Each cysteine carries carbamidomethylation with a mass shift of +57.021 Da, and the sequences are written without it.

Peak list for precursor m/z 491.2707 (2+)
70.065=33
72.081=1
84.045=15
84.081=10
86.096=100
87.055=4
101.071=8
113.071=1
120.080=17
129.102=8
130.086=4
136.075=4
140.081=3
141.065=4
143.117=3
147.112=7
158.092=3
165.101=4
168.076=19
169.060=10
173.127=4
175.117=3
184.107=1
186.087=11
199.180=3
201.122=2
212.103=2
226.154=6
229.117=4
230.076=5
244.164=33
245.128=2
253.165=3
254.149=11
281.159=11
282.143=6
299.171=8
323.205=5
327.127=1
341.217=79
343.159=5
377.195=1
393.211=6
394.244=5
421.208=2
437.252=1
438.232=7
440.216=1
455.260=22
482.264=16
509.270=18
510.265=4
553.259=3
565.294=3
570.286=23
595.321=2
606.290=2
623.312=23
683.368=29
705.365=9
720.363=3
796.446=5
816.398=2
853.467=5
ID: QGILDNPPK (0.99)
Chemical formula: C43H72N12O14
Calculated mass: 980.5291 Da
Precursor mass error: -2.3 ppm
Bond coverage: 8 of 8
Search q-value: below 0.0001
Order taken from the database: none
Ion assignments: 70.07 P immonium | 84.05 Q-NH3 immonium | 84.08 K-NH3 immonium | 86.10 L/I immonium | 87.06 N immonium | 101.07 a1 | 129.10 y1-H2O | 130.09 y1-NH3 | 147.11 y1 | 158.09 a2 | 168.08 b2-H2O | 169.06 b2-NH3 | 184.11 int NP-CO | 186.09 b2 | 201.12 int LD-CO | 212.10 int NP | 226.15 y2-H2O | 229.12 int LD | 230.08 int DN | 244.16 y2 | 281.16 b3-H2O | 282.14 b3-NH3 | 299.17 b3 | 323.21 y3-H2O | 327.13 int DNP | 341.22 y3 | 343.16 int LDN | 394.24 b4-H2O | 437.25 y4-H2O | 438.23 y4-NH3 | 440.22 int LDNP | 455.26 y4 | 482.26 precursor-H2O^2+ | 509.27 b5-H2O | 553.26 y5-NH3 | 570.29 y5 | 623.31 b6-H2O | 683.37 y6 | 720.36 b7-H2O | 796.45 y7 | 853.47 y8

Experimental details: Sample species: Mytilus edulis. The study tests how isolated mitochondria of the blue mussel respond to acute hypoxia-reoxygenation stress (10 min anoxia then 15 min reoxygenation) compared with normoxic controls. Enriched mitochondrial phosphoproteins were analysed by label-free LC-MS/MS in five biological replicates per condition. Sample conditions: material: digestive gland mitochondria; extract: phosphoprotein enrichment; treatment: normoxic control. Proteolysis: trypsin. The mass spectrometer was Q Exactive.